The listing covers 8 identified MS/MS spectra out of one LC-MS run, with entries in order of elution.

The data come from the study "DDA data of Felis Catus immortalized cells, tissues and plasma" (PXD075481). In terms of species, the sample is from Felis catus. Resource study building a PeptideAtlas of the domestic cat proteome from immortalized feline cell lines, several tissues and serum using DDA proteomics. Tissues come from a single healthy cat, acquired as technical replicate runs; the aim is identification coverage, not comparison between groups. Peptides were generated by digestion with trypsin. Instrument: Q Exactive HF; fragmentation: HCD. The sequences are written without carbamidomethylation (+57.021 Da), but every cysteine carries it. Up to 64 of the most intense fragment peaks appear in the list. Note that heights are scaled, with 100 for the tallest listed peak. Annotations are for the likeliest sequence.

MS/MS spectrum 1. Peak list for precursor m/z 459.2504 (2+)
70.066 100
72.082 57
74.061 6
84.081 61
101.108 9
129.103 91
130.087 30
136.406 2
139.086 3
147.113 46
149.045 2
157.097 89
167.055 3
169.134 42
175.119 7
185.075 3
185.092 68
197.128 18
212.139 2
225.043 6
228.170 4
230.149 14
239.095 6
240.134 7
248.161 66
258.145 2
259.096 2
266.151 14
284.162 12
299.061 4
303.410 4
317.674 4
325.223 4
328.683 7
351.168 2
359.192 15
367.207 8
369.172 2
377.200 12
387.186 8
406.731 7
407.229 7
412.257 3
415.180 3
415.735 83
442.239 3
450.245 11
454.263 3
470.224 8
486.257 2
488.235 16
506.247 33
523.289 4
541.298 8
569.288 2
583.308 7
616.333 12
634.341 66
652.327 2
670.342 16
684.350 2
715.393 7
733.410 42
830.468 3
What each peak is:
147.11 → y1 +K
248.16 → y2 +T
377.20 → y3 +E
506.25 → y4 +E
634.34 → y5 +K
317.67 → y5²⁺
733.41 → y6 +V
367.21 → y6²⁺
830.47 → y7 +P
415.74 → y7²⁺
185.09 → b2 +SP
284.16 → b3 +V
412.26 → b4 +K
541.30 → b5 +E
670.34 → b6 +E
129.10 → y1-H2O
130.09 → y1-NH3
230.15 → y2-H2O
359.19 → y3-H2O
488.24 → y4-H2O
616.33 → y5-H2O
715.39 → y6-H2O
406.73 → y7-H2O²⁺
266.15 → b3-H2O
523.29 → b5-H2O
652.33 → b6-H2O
157.10 → a2
450.25 → precursor-H2O²⁺
169.13 → PV-CO internal
197.13 → PV internal
228.17 → VK internal
240.13 → KE-H2O internal
258.15 → KE internal
325.22 → PVK internal
387.19 → KEE internal
454.26 → PVKE internal
486.26 → VKEE internal
583.31 → PVKEE internal
70.07 → imm(P)
72.08 → imm(V)
74.06 → imm(T)
84.08 → imm(K-NH3)
101.11 → imm(K)
407.23 → y7-H2O²⁺ isotope
Candidate peptides: {"SPVKEETK": "very high"}

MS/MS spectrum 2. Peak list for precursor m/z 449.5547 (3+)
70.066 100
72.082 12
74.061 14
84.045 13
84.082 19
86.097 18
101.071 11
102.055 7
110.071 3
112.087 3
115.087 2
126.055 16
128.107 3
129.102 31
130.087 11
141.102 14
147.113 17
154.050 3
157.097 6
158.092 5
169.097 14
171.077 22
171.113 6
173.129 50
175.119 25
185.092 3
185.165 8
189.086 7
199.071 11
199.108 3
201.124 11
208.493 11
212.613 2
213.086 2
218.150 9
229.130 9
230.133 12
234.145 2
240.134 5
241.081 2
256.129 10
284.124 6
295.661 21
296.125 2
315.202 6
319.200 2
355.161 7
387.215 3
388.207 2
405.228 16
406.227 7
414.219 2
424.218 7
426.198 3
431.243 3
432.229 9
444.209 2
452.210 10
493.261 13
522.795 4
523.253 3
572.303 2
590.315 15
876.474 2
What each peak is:
147.11 → y1 +K
74.06 → y1²⁺
218.15 → y2 +A
319.20 → y3 +T
406.23 → y4 +S
493.26 → y5 +S
590.32 → y6 +P
295.66 → y6²⁺
129.10 → y1-H2O
130.09 → y1-NH3
201.12 → y2-NH3
572.30 → y6-H2O
199.07 → b2-H2O
296.13 → b3-H2O
102.06 → a1
189.09 → a2
240.13 → PAA internal
256.13 → SPA internal
444.21 → PSSTA internal
70.07 → imm(P)
84.05 → imm(E-H2O)
84.08 → imm(K-NH3)
Candidate peptides: {"ESPAATEAPSSTAK": "high"}

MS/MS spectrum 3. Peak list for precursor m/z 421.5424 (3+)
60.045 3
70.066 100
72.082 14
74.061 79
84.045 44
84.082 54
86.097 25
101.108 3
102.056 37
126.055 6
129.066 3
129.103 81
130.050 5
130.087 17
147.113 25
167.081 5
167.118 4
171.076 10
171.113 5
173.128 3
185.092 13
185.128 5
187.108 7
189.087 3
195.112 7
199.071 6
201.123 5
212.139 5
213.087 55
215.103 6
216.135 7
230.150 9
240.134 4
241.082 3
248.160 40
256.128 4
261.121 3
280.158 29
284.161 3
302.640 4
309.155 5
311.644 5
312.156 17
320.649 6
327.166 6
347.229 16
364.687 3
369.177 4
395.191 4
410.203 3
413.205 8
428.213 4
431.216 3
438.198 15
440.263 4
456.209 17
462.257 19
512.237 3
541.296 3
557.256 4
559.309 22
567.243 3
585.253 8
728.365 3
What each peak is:
147.11 → y1 +K
74.06 → y1²⁺
248.16 → y2 +T
347.23 → y3 +V
462.26 → y4 +D
559.31 → y5 +P
280.16 → y5²⁺
129.10 → y1-H2O
130.09 → y1-NH3
230.15 → y2-H2O
541.30 → y5-H2O
199.07 → b2-H2O
327.17 → b3-H2O
456.21 → b4-H2O
585.25 → b5-H2O
102.06 → a1
189.09 → a2
173.13 → VT-CO internal
185.09 → PD-CO internal
187.11 → DV-CO internal
201.12 → VT internal
213.09 → PD internal
215.10 → DV internal
216.14 → SK internal
312.16 → PDV internal
413.21 → TPDV internal
60.05 → imm(S)
70.07 → imm(P)
72.08 → imm(V)
84.05 → imm(E-H2O)
84.08 → imm(K-NH3)
101.11 → imm(K)
Candidate peptides: {"ESKEETPDVTK": "very high"}

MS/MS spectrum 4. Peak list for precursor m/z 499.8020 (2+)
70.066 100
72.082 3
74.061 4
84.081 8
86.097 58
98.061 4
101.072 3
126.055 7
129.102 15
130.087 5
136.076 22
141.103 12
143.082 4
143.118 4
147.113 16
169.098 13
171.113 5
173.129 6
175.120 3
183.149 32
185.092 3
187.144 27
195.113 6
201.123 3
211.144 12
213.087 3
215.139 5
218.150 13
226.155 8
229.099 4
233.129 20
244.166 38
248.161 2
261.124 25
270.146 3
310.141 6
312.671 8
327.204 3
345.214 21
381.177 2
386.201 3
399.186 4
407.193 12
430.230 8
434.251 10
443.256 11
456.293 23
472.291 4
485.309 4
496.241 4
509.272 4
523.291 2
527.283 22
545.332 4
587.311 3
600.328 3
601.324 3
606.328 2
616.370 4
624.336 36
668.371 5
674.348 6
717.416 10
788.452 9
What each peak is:
147.11 → y1 +K
248.16 → y2 +T
345.21 → y3 +P
545.33 → y5 +SL
616.37 → y6 +A
717.42 → y7 +T
788.45 → y8 +A
443.26 → y9²⁺ +P
211.14 → b2 +LP
129.10 → y1-H2O
130.09 → y1-NH3
327.20 → y3-H2O
434.25 → y9-H2O²⁺
523.29 → b6-H2O
183.15 → a2
141.10 → PA-CO internal
169.10 → PA internal
173.13 → SL-CO internal
201.12 → SL internal
270.15 → PAT internal
70.07 → imm(P)
74.06 → imm(T)
84.08 → imm(K-NH3)
86.10 → imm(L/I)
Candidate peptides: {"LPATASLPTK": "very high"}

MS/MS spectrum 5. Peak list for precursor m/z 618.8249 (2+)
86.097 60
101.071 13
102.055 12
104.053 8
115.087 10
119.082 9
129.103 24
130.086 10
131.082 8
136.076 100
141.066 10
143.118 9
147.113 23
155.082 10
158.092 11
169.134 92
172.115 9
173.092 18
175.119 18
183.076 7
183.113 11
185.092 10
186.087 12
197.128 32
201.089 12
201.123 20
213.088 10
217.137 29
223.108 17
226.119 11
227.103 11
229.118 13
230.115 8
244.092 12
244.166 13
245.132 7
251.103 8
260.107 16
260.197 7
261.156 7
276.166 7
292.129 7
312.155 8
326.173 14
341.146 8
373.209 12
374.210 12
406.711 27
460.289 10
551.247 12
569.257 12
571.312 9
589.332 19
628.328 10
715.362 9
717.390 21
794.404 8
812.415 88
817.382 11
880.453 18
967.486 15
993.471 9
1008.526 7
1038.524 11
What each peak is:
147.11 → y1 +K
244.17 → y2 +P
571.31 → y5 +PET
628.33 → y6 +G
715.36 → y7 +S
812.42 → y8 +P
406.71 → y8²⁺
1008.53 → y10 +PV
229.12 → b2 +ID
326.17 → b3 +P
129.10 → y1-H2O
130.09 → y1-NH3
794.40 → y8-H2O
201.12 → a2
312.16 → DPV internal
569.26 → PSGPET internal
86.10 → imm(L/I)
102.06 → imm(E)
Candidate peptides: {"IDPVPSGPETPK": "very high"}
Another precursor seems to contribute: EAASYQEALTR/2 at m/z 619.81, with y1 175.12, y2 276.17, y4 460.29, y5 589.33, y6 717.39, y7 880.45, y8 967.49, y9 1038.52

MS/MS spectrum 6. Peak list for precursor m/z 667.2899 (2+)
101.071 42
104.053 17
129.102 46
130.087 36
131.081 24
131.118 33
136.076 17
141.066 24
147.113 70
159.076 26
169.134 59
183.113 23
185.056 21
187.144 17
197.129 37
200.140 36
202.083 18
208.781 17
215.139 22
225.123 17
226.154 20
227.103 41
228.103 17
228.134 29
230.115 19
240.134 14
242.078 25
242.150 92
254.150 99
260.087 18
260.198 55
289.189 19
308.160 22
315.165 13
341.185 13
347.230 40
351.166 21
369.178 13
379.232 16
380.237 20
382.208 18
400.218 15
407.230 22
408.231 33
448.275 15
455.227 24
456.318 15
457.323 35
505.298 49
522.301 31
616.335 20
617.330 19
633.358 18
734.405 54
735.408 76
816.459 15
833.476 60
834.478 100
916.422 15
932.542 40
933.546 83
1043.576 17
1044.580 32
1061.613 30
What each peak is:
147.11 → y1 +K
916.42 → y8
260.09 → b3 +DSG
129.10 → y1-H2O
130.09 → y1-NH3
185.06 → b2-H2O
242.08 → b3-H2O
104.05 → imm(M)
136.08 → imm(Y)
Candidate peptides: {"DSGASPSGFSYMK": "high"}
Another precursor seems to contribute: GTIQVVTQGTSLK/2 at m/z 666.38, with b2 159.08, y2 260.20, y3 347.23, b4 400.22, y4 448.28, y5 505.30, y6 633.36, y7 734.41, y8 833.48, y9 932.54

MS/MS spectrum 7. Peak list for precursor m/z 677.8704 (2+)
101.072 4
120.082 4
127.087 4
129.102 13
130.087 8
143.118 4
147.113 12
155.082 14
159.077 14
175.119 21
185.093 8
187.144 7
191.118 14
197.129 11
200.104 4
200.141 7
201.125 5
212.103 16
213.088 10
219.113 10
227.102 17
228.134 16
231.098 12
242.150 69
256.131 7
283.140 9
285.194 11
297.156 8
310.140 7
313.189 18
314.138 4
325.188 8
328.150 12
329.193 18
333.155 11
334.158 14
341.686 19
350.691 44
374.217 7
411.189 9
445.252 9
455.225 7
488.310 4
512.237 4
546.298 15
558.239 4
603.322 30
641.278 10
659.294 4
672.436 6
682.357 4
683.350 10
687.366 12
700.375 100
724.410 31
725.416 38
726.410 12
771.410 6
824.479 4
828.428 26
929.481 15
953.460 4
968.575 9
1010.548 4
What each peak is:
147.11 → y1 +K
488.31 → y4 +EIV
672.44 → y6 +AI
968.58 → y9 +PAQ
159.08 → b2 +AS
129.10 → y1-H2O
130.09 → y1-NH3
101.07 → imm(Q)
Candidate peptides: {"ASNNPAQAIEIVK": "high"}

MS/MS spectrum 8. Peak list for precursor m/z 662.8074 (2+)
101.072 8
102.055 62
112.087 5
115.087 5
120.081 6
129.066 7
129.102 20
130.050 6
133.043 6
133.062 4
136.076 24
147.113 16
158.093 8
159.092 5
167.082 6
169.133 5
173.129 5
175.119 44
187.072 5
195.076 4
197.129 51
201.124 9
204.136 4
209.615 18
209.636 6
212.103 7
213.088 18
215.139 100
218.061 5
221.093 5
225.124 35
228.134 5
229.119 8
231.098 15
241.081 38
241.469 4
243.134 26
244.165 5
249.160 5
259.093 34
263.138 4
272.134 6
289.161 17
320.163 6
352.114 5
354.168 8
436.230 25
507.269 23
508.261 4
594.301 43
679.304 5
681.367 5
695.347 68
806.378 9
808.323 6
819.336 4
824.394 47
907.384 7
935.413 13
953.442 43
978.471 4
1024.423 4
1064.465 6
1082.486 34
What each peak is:
175.12 → y1 +R
289.16 → y2 +N
436.23 → y3 +F
507.27 → y4 +A
594.30 → y5 +S
695.35 → y6 +T
824.39 → y7 +E
953.44 → y8 +E
1082.49 → y9 +E
243.13 → b2 +EL
158.09 → y1-NH3
272.13 → y2-NH3
806.38 → y7-H2O
935.41 → y8-H2O
1064.47 → y9-H2O
225.12 → b2-H2O
354.17 → b3-H2O
102.06 → a1
215.14 → a2
213.09 → ET-H2O internal
231.10 → ET internal
241.08 → EE-H2O internal
259.09 → EE internal
112.09 → imm(R-NH3)
120.08 → imm(F)
Candidate peptides: {"ELEEETSAFNR": "very high"}